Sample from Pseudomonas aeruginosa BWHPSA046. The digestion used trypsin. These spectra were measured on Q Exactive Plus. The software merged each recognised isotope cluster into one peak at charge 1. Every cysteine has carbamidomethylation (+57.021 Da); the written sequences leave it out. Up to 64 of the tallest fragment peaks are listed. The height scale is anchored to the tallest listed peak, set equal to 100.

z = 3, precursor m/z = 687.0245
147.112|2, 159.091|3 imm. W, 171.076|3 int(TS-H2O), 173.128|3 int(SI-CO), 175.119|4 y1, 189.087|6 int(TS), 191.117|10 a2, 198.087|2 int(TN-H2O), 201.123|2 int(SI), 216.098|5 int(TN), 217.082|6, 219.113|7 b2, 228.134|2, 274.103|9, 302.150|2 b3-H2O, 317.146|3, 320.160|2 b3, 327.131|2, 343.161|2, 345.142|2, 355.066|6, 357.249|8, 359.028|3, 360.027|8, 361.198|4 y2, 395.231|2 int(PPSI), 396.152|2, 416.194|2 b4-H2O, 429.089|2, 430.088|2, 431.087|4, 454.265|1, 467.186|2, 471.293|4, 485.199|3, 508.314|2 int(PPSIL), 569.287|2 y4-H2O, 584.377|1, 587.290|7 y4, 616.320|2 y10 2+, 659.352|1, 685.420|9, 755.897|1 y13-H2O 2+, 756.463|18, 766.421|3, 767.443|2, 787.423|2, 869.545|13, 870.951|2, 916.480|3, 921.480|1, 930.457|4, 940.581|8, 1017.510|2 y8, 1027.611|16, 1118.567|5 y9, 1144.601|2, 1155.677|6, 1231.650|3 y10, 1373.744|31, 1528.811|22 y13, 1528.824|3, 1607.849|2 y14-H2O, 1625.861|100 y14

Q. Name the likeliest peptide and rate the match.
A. AFTNPPSILTSTNKPEWR, probability 0.99